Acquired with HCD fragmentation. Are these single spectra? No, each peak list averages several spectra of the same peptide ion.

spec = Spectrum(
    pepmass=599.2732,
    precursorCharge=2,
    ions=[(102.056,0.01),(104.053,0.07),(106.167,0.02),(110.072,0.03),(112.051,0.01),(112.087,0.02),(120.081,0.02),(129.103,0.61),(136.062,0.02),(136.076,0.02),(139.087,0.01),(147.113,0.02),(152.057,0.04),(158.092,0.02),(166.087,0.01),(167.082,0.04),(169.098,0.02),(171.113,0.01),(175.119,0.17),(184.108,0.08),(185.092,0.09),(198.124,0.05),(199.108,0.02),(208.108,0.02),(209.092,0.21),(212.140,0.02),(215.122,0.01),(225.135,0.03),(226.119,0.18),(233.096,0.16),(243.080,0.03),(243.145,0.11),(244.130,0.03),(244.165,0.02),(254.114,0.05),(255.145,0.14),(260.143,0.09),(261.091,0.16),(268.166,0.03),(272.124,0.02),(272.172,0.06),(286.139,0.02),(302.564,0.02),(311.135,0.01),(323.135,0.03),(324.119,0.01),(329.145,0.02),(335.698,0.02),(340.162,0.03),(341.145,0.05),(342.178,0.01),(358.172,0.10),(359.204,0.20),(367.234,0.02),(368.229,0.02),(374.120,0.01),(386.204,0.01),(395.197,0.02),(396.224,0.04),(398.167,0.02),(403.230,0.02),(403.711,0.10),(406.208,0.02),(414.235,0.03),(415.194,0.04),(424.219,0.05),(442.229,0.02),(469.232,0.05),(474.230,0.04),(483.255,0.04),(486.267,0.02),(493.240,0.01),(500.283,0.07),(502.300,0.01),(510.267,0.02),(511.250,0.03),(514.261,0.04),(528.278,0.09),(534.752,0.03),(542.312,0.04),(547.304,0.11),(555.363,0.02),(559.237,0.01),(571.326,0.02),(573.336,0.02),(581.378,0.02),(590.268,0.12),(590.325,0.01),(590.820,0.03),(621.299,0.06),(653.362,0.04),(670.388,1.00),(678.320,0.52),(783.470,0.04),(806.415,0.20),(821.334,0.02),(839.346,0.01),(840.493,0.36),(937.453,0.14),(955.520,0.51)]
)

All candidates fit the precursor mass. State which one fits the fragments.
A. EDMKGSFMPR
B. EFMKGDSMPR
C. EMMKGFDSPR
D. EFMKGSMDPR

EMMKGFDSPR, listed as C.

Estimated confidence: very strong, 99%
Identified fragments: 102.06 -> a1; 104.05 -> imm(M); 112.09 -> imm(R-NH3); 120.08 -> imm(F); 158.09 -> y1-NH3; 175.12 -> y1; 233.10 -> a2; 243.08 -> b2-H2O; 255.15 -> y2-NH3; 261.09 -> b2; 272.17 -> y2; 342.18 -> y3-NH3; 359.20 -> y3; 374.12 -> b3-H2O; 395.20 -> y7-NH3(2+); 403.71 -> y7(2+); 469.23 -> y8(2+); 474.23 -> y4; 534.75 -> y9(2+); 559.24 -> b5-H2O; 590.27 -> p-H2O(2+); 621.30 -> y5; 678.32 -> y6; 806.42 -> y7; 821.33 -> b7-H2O; 839.35 -> b7; 937.45 -> y8